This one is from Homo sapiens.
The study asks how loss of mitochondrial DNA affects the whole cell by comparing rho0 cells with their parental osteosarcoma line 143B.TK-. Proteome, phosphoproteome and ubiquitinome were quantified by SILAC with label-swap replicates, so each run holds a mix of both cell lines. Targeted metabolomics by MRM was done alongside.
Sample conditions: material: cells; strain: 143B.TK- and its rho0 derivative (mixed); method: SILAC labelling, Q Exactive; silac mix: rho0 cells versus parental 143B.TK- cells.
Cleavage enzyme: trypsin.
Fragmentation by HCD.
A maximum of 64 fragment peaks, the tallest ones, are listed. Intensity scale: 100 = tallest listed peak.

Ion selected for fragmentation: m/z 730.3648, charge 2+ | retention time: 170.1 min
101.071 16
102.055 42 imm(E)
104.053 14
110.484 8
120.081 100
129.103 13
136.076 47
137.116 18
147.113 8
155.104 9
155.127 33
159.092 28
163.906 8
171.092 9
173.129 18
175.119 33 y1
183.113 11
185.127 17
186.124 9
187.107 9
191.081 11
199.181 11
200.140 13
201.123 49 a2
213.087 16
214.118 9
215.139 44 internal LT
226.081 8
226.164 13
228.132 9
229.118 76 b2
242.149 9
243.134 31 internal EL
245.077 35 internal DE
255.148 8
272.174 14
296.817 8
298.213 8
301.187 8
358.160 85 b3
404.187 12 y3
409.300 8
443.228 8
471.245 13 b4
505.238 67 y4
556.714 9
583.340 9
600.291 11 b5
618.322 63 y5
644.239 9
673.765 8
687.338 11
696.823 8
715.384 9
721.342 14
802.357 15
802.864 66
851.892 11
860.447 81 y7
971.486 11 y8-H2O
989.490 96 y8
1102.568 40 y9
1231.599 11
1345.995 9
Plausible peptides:
- LDELEELLTNN[Deamidated]R	85%
- LDELEELLTN[Deamidated]NR	10%
PTMs: deamidation on N11; Precursor mass error: -3.5 ppm; Matched intensity: 52%; Neutral mass: 1458.715 Da